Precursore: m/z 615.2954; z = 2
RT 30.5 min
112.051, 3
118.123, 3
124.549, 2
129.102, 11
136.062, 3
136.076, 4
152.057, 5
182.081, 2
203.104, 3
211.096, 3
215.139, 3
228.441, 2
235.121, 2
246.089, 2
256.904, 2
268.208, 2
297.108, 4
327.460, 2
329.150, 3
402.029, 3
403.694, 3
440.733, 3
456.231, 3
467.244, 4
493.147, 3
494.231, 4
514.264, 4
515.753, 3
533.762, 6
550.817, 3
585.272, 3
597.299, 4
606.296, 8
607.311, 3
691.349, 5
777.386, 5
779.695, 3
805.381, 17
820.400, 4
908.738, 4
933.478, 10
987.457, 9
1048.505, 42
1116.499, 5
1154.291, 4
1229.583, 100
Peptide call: IEDRQYKDY
Assignment confidence: 0.99
Explained intensity: 69%; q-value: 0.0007; Source protein: Protein arginine N-methyltransferase 1 (PRMT1, Q99873); Measured neutral mass: 1228.576 Da
Annotated peaks:
1229.583  precursor
1048.505  b(8)
805.381  b(6)
933.478  b(7)
987.457  y(7)
606.296  precursor-H2O++
777.386  a(6)
1116.499  y(8)
494.231  y(7)++
297.108  y(2)
136.076  imm. Y
467.244  b(7)++
514.264  b(4)
215.139  a(2)
515.753  b(8)-H2O++
182.081  y(1)

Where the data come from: The specimen is from Homo sapiens. Recorded for this sample: material: primary tumor tissue (sigmoid colon); clinical group: colon adenocarcinoma; extract: HLA class I peptides (W6/32 immunoprecipitation). The peptides were not produced by a protease digestion step. Spectrometer: Orbitrap Ascend.